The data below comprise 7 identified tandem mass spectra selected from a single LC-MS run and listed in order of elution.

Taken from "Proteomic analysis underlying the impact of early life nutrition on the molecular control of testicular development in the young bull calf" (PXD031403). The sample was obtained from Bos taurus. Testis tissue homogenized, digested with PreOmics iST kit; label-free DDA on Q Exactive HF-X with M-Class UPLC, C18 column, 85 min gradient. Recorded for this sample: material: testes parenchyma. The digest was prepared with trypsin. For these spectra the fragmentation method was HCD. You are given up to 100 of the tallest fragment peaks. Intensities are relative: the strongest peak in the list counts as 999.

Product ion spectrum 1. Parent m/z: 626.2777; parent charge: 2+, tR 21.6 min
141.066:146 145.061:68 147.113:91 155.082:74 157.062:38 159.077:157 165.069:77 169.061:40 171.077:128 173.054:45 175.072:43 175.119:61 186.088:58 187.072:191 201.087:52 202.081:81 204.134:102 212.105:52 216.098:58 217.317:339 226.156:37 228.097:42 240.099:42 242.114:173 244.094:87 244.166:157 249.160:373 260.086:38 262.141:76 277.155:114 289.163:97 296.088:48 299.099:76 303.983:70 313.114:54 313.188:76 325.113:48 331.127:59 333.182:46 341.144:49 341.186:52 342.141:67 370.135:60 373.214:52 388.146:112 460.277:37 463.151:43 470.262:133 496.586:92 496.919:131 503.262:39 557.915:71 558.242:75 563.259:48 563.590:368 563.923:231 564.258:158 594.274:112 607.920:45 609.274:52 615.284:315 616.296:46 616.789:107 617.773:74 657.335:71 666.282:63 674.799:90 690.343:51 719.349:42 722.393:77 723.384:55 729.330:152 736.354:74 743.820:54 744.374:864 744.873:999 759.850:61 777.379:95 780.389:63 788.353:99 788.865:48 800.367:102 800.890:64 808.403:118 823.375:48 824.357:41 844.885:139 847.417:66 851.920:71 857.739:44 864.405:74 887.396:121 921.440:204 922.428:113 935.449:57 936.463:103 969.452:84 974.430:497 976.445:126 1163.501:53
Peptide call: SGGEGSSGYPEPK
Conf.: probable, 90%
Identified fragments:
y1: 147.11
y2: 244.17
y3: 373.21
y4: 470.26
y6: 690.34
y7: 777.38
y8: 864.41
y9: 921.44
b2: 145.06
b3: 202.08
b4: 331.13
b5: 388.15
y2-H2O: 226.16
y5-NH3: 616.30
b4-H2O: 313.11
b5-H2O: 370.14
parent-NH3++: 617.77

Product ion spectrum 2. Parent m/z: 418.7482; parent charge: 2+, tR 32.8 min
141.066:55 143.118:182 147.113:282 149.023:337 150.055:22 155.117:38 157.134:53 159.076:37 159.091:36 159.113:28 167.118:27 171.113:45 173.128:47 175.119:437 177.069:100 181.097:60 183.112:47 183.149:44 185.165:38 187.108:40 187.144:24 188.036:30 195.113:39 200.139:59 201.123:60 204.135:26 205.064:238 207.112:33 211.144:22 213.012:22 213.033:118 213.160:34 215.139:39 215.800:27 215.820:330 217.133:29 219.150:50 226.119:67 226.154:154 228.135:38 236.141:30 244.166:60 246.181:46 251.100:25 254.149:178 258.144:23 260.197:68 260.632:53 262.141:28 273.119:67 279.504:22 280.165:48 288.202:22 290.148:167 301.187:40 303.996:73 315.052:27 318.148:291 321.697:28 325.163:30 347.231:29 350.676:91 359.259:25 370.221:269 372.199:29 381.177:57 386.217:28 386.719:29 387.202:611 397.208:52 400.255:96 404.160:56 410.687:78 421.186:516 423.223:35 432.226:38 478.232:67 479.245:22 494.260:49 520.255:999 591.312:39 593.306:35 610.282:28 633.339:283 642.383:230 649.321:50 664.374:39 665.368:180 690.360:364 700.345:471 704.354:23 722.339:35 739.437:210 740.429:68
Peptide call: PPPADIVK
Conf.: probable, 90%
Identified fragments:
y1: 147.11
y2: 246.18
y6: 642.38
y6++: 321.70
y7: 739.44
y7++: 370.22
b2: 195.11
b5: 478.23
b6: 591.31
a2: 167.12

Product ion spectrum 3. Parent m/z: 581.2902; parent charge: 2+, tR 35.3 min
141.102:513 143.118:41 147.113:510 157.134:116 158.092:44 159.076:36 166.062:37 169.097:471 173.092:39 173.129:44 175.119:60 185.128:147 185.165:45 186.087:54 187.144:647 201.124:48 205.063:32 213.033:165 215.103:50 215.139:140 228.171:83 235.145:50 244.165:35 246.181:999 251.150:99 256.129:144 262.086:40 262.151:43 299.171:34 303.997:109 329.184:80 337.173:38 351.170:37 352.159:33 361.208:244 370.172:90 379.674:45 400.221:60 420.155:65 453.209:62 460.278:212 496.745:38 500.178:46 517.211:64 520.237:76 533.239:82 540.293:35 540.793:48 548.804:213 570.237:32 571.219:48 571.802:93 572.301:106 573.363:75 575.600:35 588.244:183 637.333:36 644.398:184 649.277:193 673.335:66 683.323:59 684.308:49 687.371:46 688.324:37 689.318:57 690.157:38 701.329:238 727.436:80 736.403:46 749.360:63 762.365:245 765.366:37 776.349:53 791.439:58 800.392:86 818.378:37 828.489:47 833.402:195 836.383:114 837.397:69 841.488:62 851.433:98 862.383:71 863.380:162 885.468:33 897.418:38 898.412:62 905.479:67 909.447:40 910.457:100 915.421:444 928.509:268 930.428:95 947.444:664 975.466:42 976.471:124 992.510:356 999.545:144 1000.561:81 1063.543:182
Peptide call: TINALEEESR
Conf.: secure, 99%
Identified fragments:
y1: 175.12
y2: 262.15
y4: 520.24
y5: 649.28
y6: 762.37
y7: 833.40
y8: 947.44
b2: 215.14
b3: 329.18
b4: 400.22
y1-NH3: 158.09
a2: 187.14
INA internal: 299.17

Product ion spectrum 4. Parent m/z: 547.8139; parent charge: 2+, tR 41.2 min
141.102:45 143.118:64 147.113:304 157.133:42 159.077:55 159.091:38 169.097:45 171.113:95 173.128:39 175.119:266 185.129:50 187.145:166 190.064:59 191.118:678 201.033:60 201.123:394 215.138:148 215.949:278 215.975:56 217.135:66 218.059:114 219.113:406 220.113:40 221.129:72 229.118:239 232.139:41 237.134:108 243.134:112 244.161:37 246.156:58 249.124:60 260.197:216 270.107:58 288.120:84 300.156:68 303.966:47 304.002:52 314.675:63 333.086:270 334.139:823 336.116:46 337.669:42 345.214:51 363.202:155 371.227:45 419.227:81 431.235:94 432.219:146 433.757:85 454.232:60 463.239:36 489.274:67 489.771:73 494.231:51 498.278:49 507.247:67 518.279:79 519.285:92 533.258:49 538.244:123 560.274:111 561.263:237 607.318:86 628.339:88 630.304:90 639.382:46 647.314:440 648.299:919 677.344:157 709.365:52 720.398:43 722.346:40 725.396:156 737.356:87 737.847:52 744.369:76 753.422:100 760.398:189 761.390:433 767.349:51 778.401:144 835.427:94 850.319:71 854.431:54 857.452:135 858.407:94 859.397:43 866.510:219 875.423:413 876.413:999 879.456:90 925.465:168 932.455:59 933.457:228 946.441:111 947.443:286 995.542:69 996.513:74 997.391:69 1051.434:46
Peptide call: VELNHELIK
Conf.: probable, 90%
Identified fragments:
y1: 147.11
y2: 260.20
y5: 639.38
y6: 753.42
y7: 866.51
y7++: 433.76
y8: 995.54
y8++: 498.28
b2: 229.12
b6: 722.35
b7: 835.43
y8-H2O++: 489.27
y8-NH3++: 489.77
a2: 201.12
Likely interfering peptide: FADLSEAANR [z=2] - y1 175.12, b2 219.11, b3 334.14, y4 431.24, y5 560.27, y6 647.31, y7 760.40, y8 875.42

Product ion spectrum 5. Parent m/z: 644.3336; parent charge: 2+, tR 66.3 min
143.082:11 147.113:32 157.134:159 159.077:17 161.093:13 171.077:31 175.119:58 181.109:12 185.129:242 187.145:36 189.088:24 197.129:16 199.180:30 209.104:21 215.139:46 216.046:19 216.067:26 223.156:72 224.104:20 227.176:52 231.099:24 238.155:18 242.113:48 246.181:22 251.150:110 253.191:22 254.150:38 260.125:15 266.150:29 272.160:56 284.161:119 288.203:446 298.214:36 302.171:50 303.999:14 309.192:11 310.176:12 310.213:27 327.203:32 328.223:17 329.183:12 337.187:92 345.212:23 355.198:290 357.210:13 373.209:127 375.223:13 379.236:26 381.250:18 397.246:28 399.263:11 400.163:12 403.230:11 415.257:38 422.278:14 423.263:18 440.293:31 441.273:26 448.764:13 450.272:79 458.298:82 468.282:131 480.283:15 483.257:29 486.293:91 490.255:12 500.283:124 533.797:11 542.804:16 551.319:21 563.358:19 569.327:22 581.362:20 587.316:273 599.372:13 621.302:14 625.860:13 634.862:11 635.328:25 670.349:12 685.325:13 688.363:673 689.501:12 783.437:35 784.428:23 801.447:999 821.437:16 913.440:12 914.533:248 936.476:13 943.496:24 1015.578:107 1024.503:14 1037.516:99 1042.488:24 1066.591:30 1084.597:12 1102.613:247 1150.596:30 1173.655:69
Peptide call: HLTDAFLDEVK
Conf.: probable, 90%
Identified fragments:
y1: 147.11
y2: 246.18
y3: 375.22
y4: 490.26
y5++: 302.17
y7: 821.44
y8: 936.48
y9: 1037.52
y10: 1150.60
b2: 251.15
b6: 685.33
b8: 913.44
b9: 1042.49
y3-H2O: 357.21
a2: 223.16
parent-H2O++: 635.33
Likely interfering peptide: IASTILTSPDLR [z=2] - y1 175.12, b2 185.13, b3 272.16, y2 288.20, b4 373.21, y3 403.23, b5 486.29, y4 500.28, y5 587.32, b6 599.37, y6 688.36, y7 801.45, y8 914.53, y9 1015.58, y10 1102.61, y11 1173.66

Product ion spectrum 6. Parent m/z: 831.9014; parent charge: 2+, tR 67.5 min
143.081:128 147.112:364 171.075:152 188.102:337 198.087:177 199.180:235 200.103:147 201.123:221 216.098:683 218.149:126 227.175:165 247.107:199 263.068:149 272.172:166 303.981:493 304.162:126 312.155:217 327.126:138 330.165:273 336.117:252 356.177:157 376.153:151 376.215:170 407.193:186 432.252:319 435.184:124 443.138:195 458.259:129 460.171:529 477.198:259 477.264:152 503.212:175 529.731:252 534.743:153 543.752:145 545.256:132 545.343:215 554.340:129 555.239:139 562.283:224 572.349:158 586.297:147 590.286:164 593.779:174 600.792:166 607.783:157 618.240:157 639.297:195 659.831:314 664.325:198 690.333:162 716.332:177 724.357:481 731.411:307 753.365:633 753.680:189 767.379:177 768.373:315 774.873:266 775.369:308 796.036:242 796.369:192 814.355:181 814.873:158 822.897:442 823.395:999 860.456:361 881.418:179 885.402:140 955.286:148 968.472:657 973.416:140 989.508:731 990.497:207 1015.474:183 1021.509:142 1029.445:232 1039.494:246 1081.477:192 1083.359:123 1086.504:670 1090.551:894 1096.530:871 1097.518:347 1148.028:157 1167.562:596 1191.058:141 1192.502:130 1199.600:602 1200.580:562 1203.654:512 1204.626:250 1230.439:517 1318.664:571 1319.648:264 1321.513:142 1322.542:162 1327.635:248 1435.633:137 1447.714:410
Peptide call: NTEDLTEEWLREK
Conf.: secure, 99%
Identified fragments:
y1: 147.11
y3: 432.25
y4: 545.34
y5: 731.41
y6: 860.46
y7: 989.51
y8: 1090.55
y9: 1203.65
y10: 1318.66
y10++: 659.83
y11: 1447.71
y11++: 724.36
y12++: 774.87
b2: 216.10
b4: 460.17
b2-H2O: 198.09
b3-H2O: 327.13
b4-NH3: 443.14
b5-H2O: 555.24
a2: 188.10
parent-H2O++: 822.90
parent-NH3++: 823.40
y12++ isotope: 775.37
Likely interfering peptide: LSELDDRADALQAGASQFETSAAK [z=3] - b2 201.12, y2 218.15, b3 330.17, y5 477.26, y9 968.47, b9 1015.47, b10 1086.50, y11 1096.53, y12 1167.56

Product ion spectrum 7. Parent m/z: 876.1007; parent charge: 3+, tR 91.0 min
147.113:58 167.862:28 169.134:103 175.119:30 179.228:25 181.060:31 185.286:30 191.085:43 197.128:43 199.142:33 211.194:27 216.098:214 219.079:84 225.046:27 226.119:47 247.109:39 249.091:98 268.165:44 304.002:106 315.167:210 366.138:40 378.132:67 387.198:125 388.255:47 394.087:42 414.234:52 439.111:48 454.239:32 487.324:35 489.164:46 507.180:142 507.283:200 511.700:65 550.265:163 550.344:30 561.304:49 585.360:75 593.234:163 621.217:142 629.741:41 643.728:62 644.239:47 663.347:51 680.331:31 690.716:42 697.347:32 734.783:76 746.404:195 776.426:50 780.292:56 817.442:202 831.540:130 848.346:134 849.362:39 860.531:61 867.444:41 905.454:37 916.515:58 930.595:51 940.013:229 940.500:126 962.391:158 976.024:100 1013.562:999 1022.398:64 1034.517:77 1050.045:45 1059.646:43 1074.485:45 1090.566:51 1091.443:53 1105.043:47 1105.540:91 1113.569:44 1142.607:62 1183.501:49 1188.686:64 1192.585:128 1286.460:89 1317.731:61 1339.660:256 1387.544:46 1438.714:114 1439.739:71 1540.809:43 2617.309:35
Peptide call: GGTNAEM(ox)APQIDYTAMVFKPIVEK
Conf.: probable, 90%
Identified fragments:
y1: 147.11
y5: 585.36
y7: 860.53
y13: 1540.81
y16++: 940.01
y19++: 1113.57
b3: 216.10
y19-NH3++: 1105.04
b12-H2O: 1183.50
y19-NH3++ isotope: 1105.54
Likely interfering peptide: SQVVFSAEELIYPDR [z=2] - y1 175.12, b3 315.17, y3 387.20, b4 414.23, y4 550.27, b5 561.30, y5 663.35, y6 776.43, y8 1034.52, y10 1192.59, y11 1339.66, y12 1438.71